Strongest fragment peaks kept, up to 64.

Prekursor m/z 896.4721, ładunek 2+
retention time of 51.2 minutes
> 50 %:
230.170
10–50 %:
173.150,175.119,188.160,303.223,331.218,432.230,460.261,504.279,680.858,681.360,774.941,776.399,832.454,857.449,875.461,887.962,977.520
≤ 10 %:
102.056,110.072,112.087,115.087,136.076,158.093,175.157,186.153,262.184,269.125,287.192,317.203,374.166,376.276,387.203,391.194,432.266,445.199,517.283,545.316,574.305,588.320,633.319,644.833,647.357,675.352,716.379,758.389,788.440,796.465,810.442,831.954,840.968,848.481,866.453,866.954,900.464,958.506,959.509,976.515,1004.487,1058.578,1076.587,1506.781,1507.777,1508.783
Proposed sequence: [+229.1629]-SDLSRELEEISER
Confidence in the match: 99%
Calculated mass: 1790.9213 Da; Precursor error: +4.6 ppm; Explained intensity: 46%; Precursor neutral mass: 1790.930 Da
Fragment annotation: 230.170 -> intact tag, 175.119 -> y1, 432.230 -> b2, 681.360 -> y11^2 iso1, 680.858 -> y11^2, 887.962 -> p-NH3^2, 504.279 -> y4, 633.319 -> y5, 788.440 -> b5, 158.093 -> y1-NH3, 900.464 -> b6-NH3, 112.087 -> imm. R-NH3, 102.056 -> imm. E, 1004.487 -> y8, 317.203 -> b1, 545.316 -> b3, 374.166 -> y3-NH3, 644.833 -> b9^2, 391.194 -> y3

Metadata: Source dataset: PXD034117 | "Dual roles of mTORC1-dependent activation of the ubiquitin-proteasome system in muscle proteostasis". Sample organism: Mus musculus. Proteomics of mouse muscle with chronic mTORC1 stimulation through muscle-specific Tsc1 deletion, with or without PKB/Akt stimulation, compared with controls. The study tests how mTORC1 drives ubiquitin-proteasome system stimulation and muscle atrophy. Sample details: material: skeletal muscle. Digested with trypsin. The measurements were made on Q Exactive HF.